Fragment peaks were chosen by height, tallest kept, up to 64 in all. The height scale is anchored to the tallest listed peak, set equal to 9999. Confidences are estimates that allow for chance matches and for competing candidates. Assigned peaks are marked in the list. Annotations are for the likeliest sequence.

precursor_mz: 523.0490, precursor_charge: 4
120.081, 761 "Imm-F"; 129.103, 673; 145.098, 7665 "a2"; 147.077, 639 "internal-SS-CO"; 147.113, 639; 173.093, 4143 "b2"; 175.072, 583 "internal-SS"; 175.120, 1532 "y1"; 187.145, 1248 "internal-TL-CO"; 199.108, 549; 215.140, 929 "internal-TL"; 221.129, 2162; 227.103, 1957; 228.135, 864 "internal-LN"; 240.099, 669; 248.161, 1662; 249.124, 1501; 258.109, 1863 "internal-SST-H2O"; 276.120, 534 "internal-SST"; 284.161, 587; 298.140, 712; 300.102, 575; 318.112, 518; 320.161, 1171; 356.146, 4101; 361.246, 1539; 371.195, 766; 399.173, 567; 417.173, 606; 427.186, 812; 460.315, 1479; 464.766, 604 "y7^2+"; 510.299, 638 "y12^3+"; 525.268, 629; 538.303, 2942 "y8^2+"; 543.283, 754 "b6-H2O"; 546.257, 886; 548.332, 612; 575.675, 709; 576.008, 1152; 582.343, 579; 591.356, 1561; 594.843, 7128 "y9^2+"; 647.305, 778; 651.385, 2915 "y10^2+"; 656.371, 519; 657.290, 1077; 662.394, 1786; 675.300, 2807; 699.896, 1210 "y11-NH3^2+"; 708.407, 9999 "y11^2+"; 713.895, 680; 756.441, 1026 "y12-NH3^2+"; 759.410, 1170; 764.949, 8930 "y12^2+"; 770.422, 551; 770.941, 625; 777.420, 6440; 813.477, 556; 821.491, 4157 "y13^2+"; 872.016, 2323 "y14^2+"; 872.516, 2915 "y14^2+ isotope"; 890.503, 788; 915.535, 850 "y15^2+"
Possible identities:
- TASSTLLNILFRFGQKHR - firm, 99%
Mods: none
Molecular formula: C94H153N29O25
Monoisotopic mass: 2088.1592 Da
Explained intensity: 59%
From protein: Galactosylceramide sulfotransferase (GAL3ST1, Q99999)
Measured neutral mass: 2088.167 Da

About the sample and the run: The sample under study is from Homo sapiens. Proteolytic enzyme: trypsin. Fragmentation was done with HCD.